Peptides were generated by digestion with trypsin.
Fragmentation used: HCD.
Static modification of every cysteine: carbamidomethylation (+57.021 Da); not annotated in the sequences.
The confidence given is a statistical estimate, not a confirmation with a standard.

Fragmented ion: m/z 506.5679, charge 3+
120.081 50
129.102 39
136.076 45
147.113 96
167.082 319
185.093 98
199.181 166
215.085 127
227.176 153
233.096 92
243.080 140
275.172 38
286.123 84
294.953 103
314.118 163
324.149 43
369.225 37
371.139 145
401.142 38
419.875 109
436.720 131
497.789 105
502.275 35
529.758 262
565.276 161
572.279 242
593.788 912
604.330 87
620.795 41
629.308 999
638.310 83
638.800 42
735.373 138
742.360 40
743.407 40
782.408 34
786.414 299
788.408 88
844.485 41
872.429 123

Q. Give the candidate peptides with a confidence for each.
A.
#1 EMAGAWHMTVEQK | 99%

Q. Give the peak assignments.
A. {"y1-H2O": 129.102, "y1": 147.113, "a2": 233.096, "b2-H2O": 243.080, "y2": 275.172, "b3-H2O": 314.118, "WH internal": 324.149, "b4-H2O": 371.139, "y11(3+)": 419.875, "y7(2+)": 436.720, "y8(2+)": 529.758, "y9(2+)": 565.276, "y10(2+)": 593.788, "y5": 604.330, "y11-NH3(2+)": 620.795, "y11(2+)": 629.308, "y6": 735.373, "y7": 872.429}